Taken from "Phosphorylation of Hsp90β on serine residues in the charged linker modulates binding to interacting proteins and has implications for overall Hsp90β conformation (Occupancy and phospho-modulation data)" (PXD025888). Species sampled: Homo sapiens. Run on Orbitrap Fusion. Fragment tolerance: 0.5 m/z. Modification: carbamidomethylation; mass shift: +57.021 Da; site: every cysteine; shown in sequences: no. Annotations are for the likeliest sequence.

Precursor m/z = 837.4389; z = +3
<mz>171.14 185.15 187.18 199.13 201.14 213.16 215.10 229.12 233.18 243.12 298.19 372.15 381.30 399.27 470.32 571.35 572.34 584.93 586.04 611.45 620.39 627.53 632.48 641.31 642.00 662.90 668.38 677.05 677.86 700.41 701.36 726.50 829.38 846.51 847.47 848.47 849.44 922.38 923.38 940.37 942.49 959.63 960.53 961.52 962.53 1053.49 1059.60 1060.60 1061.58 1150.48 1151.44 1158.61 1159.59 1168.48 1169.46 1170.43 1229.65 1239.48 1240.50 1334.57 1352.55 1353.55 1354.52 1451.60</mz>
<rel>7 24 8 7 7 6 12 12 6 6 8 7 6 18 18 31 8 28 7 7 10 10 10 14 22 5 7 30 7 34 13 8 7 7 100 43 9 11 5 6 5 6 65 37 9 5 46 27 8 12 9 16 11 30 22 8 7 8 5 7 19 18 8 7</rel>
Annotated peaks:
| m/z | ion |
|---|---|
| 185.15 | y1 |
| 298.19 | y2 |
| 399.27 | y3 |
| 470.32 | y4 |
| 571.35 | y5 |
| 700.41 | y6 |
| 847.47 | y7 |
| 960.53 | y8 |
| 1059.60 | y9 |
| 1158.61 | y10 |
| 1229.65 | y11 |
| 940.37 | b8 |
| 1053.49 | b9 |
| 1168.48 | b10 |
| 584.93 | b10^2 |
| 641.31 | b11^2 |
| 1352.55 | b12 |
| 677.05 | b12^2 |
| 1451.60 | b13 |
| 726.50 | b13^2 |
| 381.30 | y3-18 |
| 829.38 | y7-18 |
| 942.49 | y8-18 |
| 662.90 | y12-18^2 |
| 922.38 | b8-18 |
| 1150.48 | b10-18 |
| 632.48 | b11-18^2 |
| 1334.57 | b12-18 |
| 572.34 | y5 13C |
| 701.36 | y6 13C |
| 848.47 | y7 13C |
| 961.52 | y8 13C |
| 1060.60 | y9 13C |
| 1159.59 | y10 13C |
| 1169.46 | b10 13C |
| 1353.55 | b12 13C |
Sequence: EDEDDK[Label:13C(6)15N(2)]TVLDLAVVLFETATLR[Label:13C(6)15N(4)] (99%)
Calculated mass: 2509.2918 Da
Precursor mass error: +1.2 ppm
Explained intensity: 77%
Bonds covered: 14 of 21
Source protein: Endoplasmin (HSP90B1, P14625)
Location: 703-724
Species: Homo sapiens
Residues whose order the peaks leave open: E1-V8